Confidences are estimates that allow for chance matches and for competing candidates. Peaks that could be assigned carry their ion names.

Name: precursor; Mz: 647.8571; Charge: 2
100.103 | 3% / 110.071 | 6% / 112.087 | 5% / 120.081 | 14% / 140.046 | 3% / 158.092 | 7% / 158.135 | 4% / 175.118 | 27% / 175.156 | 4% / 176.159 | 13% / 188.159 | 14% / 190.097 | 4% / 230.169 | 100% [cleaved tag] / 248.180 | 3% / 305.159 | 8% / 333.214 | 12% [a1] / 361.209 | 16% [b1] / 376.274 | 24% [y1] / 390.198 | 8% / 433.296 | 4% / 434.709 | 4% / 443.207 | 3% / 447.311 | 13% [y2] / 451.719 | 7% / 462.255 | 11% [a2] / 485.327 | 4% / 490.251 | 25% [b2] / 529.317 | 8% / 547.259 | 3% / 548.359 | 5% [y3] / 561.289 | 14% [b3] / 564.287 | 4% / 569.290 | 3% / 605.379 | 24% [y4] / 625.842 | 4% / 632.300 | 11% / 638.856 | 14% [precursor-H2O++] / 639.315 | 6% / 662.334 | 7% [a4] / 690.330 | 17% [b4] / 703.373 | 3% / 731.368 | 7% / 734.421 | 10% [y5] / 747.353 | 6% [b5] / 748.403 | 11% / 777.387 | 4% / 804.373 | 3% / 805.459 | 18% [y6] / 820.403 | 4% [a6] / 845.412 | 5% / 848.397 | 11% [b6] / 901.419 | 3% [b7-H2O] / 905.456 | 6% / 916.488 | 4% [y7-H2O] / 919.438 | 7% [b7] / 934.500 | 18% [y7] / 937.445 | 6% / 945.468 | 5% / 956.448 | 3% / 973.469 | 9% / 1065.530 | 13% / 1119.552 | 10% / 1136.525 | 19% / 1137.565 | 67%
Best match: (+229.16)-MEAEGTAK(+229.16)
Conf.: secure, 99%
Chemical formula: C49[13C]8H97N11[15N]2O18S; Calculated monoisotopic mass: 1293.7004 Da; Explained intensity: 51%; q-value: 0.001; Species: Nematostella vectensis; Residues whose order the peaks leave open: none

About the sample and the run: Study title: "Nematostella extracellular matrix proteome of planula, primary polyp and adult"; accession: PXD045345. The sample originates from Nematostella vectensis. Experimental condition: material: decellularized mesoglea (extracellular matrix). The digestion used trypsin. MS/MS acquired on Q Exactive.